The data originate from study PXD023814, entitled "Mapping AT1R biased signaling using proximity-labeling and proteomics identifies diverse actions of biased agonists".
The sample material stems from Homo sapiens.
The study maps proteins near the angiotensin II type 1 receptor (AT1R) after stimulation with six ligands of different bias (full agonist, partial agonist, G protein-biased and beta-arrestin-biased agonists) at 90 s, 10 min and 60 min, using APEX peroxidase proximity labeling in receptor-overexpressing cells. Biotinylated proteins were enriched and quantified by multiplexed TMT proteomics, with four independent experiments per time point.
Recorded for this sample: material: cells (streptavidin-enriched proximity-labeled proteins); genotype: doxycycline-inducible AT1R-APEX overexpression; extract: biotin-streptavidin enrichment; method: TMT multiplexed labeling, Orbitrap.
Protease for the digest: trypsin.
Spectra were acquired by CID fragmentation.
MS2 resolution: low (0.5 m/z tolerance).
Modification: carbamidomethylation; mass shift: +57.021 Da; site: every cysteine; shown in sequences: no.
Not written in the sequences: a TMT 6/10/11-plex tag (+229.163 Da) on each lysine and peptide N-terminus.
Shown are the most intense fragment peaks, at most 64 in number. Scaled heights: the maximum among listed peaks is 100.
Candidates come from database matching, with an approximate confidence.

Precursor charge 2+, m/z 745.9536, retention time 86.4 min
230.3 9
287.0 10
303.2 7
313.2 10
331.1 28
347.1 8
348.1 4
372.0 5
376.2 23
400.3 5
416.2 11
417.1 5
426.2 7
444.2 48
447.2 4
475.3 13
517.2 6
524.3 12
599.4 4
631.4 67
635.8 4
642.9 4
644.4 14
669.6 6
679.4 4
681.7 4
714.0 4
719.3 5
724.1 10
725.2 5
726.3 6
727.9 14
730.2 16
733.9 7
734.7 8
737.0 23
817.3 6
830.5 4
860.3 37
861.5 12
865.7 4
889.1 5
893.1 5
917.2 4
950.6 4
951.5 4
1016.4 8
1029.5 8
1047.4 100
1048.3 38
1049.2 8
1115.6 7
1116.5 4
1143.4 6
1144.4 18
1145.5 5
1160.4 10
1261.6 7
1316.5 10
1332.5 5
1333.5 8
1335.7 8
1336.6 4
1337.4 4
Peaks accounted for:
376.2 y1
475.3 y2
631.4 y4
447.2 y6 2+
950.6 y7
1047.4 y8
524.3 y8 2+
1160.4 y9
331.1 b1
444.2 b2
860.3 b6
917.2 b7
1016.4 b8
1115.6 b9
1029.5 y8-H2O
426.2 b2-H2O
303.2 a1
416.2 a2
737.0 parent-H2O 2+
1048.3 y8 isotope
1116.5 b9 isotope
Top candidate: TIPGFDGVVK (confidence 99%)
Mods: only the fixed ones | Mass error: +1.1 ppm | Matched intensity: 61% | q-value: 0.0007 | Taxon: Homo sapiens | Precursor neutral mass: 1489.893 Da | Cleavage: one end was not made by the enzyme